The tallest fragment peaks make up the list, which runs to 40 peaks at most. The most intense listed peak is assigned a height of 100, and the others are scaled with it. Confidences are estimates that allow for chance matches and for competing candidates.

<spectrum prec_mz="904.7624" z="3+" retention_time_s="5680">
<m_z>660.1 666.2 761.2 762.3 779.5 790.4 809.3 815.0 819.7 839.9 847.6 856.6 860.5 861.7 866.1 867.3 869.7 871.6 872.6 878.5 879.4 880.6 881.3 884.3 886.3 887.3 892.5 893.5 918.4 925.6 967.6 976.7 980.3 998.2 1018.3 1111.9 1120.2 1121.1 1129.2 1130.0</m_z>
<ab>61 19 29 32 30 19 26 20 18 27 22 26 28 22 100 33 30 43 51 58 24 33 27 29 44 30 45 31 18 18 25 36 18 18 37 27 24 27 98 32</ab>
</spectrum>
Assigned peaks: 660.1 = y6, 666.2 = b6, 761.2 = y7, 779.5 = b7, 860.5 = b8-H2O or b15-H2O²⁺, 867.3 = y15²⁺, 869.7 = b15²⁺, 878.5 = b8, 879.4 = b8 13C, 918.4 = y17-H3PO4²⁺ or y16²⁺, 967.6 = y17²⁺ or b17-H2O²⁺, 976.7 = b17²⁺, 1129.2 = y20²⁺
Possible peptides: {"ENVIPLLVTS[+79.9663]NSDQFLTTPDGDEK": "very low, 30%", "ENVIPLLVTSNS[+79.9663]DQFLTTPDGDEK": "very low, 25%", "ENVIPLLVTSNSDQFLTT[+79.9663]PDGDEK": "very low, 15%", "ENVIPLLVTSNSDQFLT[+79.9663]TPDGDEK": "very low, 10%"}
Positional isomers that this scan does not fully resolve.
From protein: Transmembrane anterior posterior transformation protein 1 (Tapt1, Q4VBD2)
Location: 509-532
Taxon: Mus musculus
Neutral mass: 2711.265 Da

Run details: This one is from Mus musculus. Cleaved with trypsin. For these measurements the instrument was LTQ Orbitrap Elite and fragmentation was done by CID. Fragment tolerance: 0.5 m/z.